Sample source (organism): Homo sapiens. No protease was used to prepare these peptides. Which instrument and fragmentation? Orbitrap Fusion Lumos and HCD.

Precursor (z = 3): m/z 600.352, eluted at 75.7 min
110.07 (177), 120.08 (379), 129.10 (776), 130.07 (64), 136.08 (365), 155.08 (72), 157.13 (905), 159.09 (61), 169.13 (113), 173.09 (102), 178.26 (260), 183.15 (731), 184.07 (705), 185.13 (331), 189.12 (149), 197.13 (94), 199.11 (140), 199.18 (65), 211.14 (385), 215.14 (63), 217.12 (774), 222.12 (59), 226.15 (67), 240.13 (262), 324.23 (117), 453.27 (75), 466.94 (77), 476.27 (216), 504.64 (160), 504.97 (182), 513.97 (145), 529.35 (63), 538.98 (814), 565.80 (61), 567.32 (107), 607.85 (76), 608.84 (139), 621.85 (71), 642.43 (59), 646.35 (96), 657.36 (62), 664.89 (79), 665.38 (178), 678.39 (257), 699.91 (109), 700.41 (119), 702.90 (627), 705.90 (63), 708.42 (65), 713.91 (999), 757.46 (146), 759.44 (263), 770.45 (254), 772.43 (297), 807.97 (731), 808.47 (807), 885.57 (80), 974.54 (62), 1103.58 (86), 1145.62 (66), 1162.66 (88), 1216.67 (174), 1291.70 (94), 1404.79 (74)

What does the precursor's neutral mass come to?
1798.034 Da, obtained as 3 × (m/z − 1.00728).

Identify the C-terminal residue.
G, glycine.

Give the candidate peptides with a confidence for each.
ALPIIENYKDRLLAIG - almost certain

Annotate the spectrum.
136.08 (Imm-Y), 157.13 (a2), 185.13 (b2), 189.12 (y2), 324.23 (int. LPI), 453.27 (int. PIIE), 538.98 (y14^3), 567.32 (int. PIIEN), 642.43 (y6), 646.35 (y11^2), 657.36 (b11^2), 702.90 (y12^2), 713.91 (b12^2), 757.46 (y7), 759.44 (y13^2), 770.45 (b13^2), 807.97 (y14^2), 808.47 (y14^2 iso1), 1145.62 (y10-17), 1162.66 (y10), 1291.70 (y11), 1404.79 (y12)